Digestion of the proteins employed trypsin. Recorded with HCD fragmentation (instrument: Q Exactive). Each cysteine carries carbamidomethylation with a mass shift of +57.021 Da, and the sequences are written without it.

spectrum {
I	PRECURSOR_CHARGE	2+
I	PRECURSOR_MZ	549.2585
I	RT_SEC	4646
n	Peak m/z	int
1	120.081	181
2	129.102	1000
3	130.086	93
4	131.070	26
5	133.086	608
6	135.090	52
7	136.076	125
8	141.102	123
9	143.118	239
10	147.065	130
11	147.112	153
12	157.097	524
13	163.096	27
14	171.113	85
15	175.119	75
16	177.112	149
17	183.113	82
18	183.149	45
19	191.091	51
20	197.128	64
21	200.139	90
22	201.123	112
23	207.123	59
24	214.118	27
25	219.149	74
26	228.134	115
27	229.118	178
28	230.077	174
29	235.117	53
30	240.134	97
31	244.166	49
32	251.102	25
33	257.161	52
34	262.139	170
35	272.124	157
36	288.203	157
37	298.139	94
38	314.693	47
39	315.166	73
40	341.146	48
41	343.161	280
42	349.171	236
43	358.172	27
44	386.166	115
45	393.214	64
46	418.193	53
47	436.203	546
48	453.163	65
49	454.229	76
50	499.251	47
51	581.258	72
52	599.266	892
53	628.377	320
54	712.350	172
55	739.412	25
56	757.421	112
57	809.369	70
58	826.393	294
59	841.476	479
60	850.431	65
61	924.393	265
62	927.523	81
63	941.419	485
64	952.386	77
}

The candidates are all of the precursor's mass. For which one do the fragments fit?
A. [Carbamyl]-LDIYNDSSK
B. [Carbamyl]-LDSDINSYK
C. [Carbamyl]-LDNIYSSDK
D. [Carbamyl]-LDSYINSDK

Best fit: C

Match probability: 0.85
Annotation: {"129.102": "a1", "599.266": "y5", "436.203": "y4", "157.097": "b1", "941.419": "y8", "826.393": "y7", "343.161": "int. DNI", "924.393": "y8-17", "349.171": "y3", "230.077": "int. DN", "712.350": "y6", "262.139": "y2", "272.124": "b2", "147.112": "y1", "136.076": "Y immonium", "386.166": "b3", "228.134": "int. NI", "130.086": "y1-17", "200.139": "int. NI-28", "581.258": "y5-18", "809.369": "y7-17", "453.163": "int. YSSD", "418.193": "y4-18", "499.251": "b4", "358.172": "a3", "251.102": "int. YS"}